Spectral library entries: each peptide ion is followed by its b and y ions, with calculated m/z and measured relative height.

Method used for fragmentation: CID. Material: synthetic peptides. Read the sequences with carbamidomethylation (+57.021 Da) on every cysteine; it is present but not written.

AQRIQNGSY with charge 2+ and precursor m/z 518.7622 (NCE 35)
182.081 ... 35.7 [y1];
200.103 ... 7.1 [b2];
269.113 ... 21.4 [y2];
326.135 ... 10.7 [y3];
356.204 ... 42.8 [b3];
384.709 ... 5.4 [b7^2+];
419.214 ... 30.3 [y7^2+];
428.225 ... 100.0 [b8^2+];
440.178 ... 26.8 [y4];
469.288 ... 35.7 [b4];
483.244 ... 7.1 [y8^2+];
568.236 ... 17.9 [y5];
597.347 ... 80.4 [b5];
681.320 ... 16.1 [y6];
711.390 ... 33.9 [b6];
768.411 ... 28.6 [b7];
837.421 ... 26.8 [y7];
855.443 ... 50.0 [b8]

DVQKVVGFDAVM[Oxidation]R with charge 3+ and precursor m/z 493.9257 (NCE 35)
175.119 ... 3.0 [y1];
211.115 ... 2.0 [y3^2+];
215.103 ... 22.0 [b2];
246.634 ... 9.0 [y4^2+];
285.666 ... 1.0 [b5^2+];
304.147 ... 13.0 [y5^2+];
322.154 ... 22.0 [y2];
335.200 ... 11.0 [b6^2+];
343.161 ... 6.0 [b3];
363.711 ... 5.0 [b7^2+];
377.681 ... 18.0 [y6^2+];
406.192 ... 30.0 [y7^2+];
421.223 ... 41.0 [y3];
437.245 ... 29.0 [b8^2+];
455.726 ... 15.0 [y8^2+];
471.256 ... 4.0 [b4];
505.260 ... 2.0 [y9^2+];
530.277 ... 21.0 [b10^2+];
569.308 ... 26.0 [y10^2+];
570.325 ... 22.0 [b5];
579.811 ... 11.0 [b11^2+];
607.287 ... 44.0 [y5];
633.337 ... 100.0 [y11^2+];
653.329 ... 4.0 [b12^2+];
669.393 ... 29.0 [b6];
726.414 ... 13.0 [b7];
754.355 ... 4.0 [y6];
811.377 ... 18.0 [y7];
873.483 ... 8.0 [b8];
988.510 ... 4.0 [b9];
1059.547 ... 4.0 [b10]

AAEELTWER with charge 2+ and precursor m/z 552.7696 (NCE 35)
175.119 ... 6.0 [y1];
272.124 ... 8.0 [b3];
304.162 ... 23.0 [y2];
352.690 ... 2.0 [y5^2+];
401.167 ... 17.0 [b4];
481.733 ... 34.0 [y7^2+];
490.241 ... 63.0 [y3];
514.251 ... 45.0 [b5];
517.251 ... 7.0 [y8^2+];
591.289 ... 100.0 [y4];
615.298 ... 29.0 [b6];
704.373 ... 44.0 [y5];
801.378 ... 9.0 [b7];
833.415 ... 33.0 [y6];
930.420 ... 11.0 [b8];
962.458 ... 19.0 [y7]

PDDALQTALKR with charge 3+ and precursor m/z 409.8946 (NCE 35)
175.119 ... 5.0 [y1];
208.653 ... 1.0 [y3^2+];
213.087 ... 9.0 [b2];
244.171 ... 4.0 [y4^2+];
294.695 ... 9.0 [y5^2+];
303.214 ... 6.0 [y2];
328.114 ... 7.0 [b3];
358.724 ... 5.0 [y6^2+];
399.151 ... 12.0 [b4];
415.266 ... 5.0 [y7^2+];
416.298 ... 14.0 [y3];
450.785 ... 17.0 [y8^2+];
487.335 ... 17.0 [y4];
508.298 ... 45.0 [y9^2+];
512.235 ... 12.0 [b5];
565.812 ... 100.0 [y10^2+];
588.383 ... 27.0 [y5];
640.294 ... 5.0 [b6];
716.441 ... 4.0 [y6];
741.341 ... 1.0 [b7]

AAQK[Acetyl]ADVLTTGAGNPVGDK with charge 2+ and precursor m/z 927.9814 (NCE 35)
319.161 ... 11.0 [y3];
418.230 ... 1.0 [y4];
441.246 ... 7.0 [b4];
512.283 ... 11.0 [b5];
515.282 ... 42.0 [y5];
521.282 ... 1.0 [b10^2+];
627.310 ... 10.0 [b6];
629.325 ... 18.0 [y6];
686.347 ... 53.0 [y7];
726.378 ... 38.0 [b7];
757.384 ... 22.0 [y8];
768.904 ... 2.0 [b16^2+];
792.915 ... 5.0 [y16^2+];
797.415 ... 1.0 [b17^2+];
814.405 ... 80.0 [y9];
839.462 ... 59.0 [b8];
854.929 ... 1.0 [b18^2+];
856.944 ... 15.0 [y17^2+];
892.463 ... 2.0 [y18^2+];
915.453 ... 46.0 [y10];
940.510 ... 12.0 [b9];
1016.501 ... 100.0 [y11];
1041.557 ... 18.0 [b10];
1098.579 ... 7.0 [b11];
1129.585 ... 80.0 [y12];
1169.616 ... 28.0 [b12];
1226.638 ... 12.0 [b13];
1228.653 ... 17.0 [y13];
1340.680 ... 36.0 [b14];
1343.680 ... 38.0 [y14];
1414.717 ... 22.0 [y15];
1536.802 ... 19.0 [b16];
1584.823 ... 6.0 [y16];
1593.823 ... 3.0 [b17];
1708.850 ... 4.0 [b18]